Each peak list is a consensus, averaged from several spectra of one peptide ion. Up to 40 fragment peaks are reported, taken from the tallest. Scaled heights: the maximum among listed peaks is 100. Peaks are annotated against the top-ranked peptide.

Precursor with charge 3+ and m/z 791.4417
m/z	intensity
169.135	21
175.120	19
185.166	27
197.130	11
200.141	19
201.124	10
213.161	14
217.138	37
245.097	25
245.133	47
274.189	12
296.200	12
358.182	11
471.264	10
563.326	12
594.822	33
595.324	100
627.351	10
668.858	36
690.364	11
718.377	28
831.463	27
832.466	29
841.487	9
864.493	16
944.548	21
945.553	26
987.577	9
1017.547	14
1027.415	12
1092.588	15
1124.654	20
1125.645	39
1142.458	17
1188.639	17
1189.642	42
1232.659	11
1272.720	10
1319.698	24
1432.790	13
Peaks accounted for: y8 (987.577) | y10 (1232.659) | y11 (1319.698) | y12 (1432.790) | y15(2+) (864.493) | b2 (200.141) | b8 (841.487) | b6-18 (627.351)
Interpretation: AKS[Carbamyl]TLTPVVISNMDEIKELIK 90%
Modified residues: carbamylation on S3; Molecular formula: C104H182N26O34S; Explained intensity: 13%; Backbone bonds with an ion: 7 of 20; Protein's organism: Escherichia coli

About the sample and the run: The sample originates from Escherichia coli. Fragmentation technique: HCD.